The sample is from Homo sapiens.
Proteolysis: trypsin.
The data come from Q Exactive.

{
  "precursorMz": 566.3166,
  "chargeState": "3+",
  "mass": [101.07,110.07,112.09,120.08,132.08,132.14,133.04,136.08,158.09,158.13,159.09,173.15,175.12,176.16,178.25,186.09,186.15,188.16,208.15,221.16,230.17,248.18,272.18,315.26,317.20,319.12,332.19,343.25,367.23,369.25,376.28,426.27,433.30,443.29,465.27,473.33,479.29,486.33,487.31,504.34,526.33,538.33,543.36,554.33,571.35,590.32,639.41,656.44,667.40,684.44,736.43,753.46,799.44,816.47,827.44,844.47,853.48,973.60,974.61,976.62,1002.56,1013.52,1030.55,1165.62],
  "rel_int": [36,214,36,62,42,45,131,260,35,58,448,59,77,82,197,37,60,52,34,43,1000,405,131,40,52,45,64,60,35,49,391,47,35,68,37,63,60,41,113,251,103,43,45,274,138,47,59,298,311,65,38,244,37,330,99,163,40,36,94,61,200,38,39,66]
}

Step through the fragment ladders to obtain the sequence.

The precursor is at m/z 566.3166, its charge is 3+, and its neutral mass is 1695.928 Da.

The y series goes from the C-terminus, and its starting value is water plus a proton (19.018):
y1 376.28: +357.26 = K(+229.16)
y2 504.34: +128.06 = Q
y3 667.40: +163.06 = Y
y4 853.48: +186.08 = W
y5 1013.52: +160.04 = C(+57.02)
Interval from the last y ion to the full peptide (MH+): 683.42 = a gap, left open

Stepping through the b ions from the N-terminus, beginning from a proton (1.007):
b2 443.29: +442.28 = a gap that may be G + R, or N + V, after taking off the terminal +229.16 (this step gives no order)
b3 571.35: +128.06 = Q
b4 684.44: +113.09 = L/I
b5 844.47: +160.03 = C(+57.02)
b6 1030.55: +186.08 = W
Beyond the last b ion, up to the whole peptide (MH+, less water): 648.37 = a gap, left open

Sequence with mass gaps: <gap 442.28>QLC(cam)WYQK(tmt). L = Leu or Ile.

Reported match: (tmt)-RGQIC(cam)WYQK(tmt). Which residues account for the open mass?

442.28: (tmt)-RG, 442.286 by calculation
Its calculated mass is 1695.928 Da, and the precursor gives 1695.928.

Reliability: secure, 99%
Peak labels:
m/z 101.07: imm(Q)
m/z 112.09: imm(R-17)
m/z 133.04: imm(C(cam))
m/z 136.08: imm(Y)
m/z 159.09: imm(W)
m/z 230.17: tag ion
m/z 376.28: y1
m/z 426.27: b2-17
m/z 443.29: b2
m/z 486.33: y2-18
m/z 487.31: y2-17
m/z 504.34: y2
m/z 543.36: a3
m/z 554.33: b3-17
m/z 571.35: b3
m/z 656.44: a4
m/z 667.40: y3
m/z 684.44: b4
m/z 816.47: a5
m/z 827.44: b5-17
m/z 844.47: b5
m/z 853.48: y4
m/z 1002.56: a6
m/z 1013.52: y5
m/z 1030.55: b6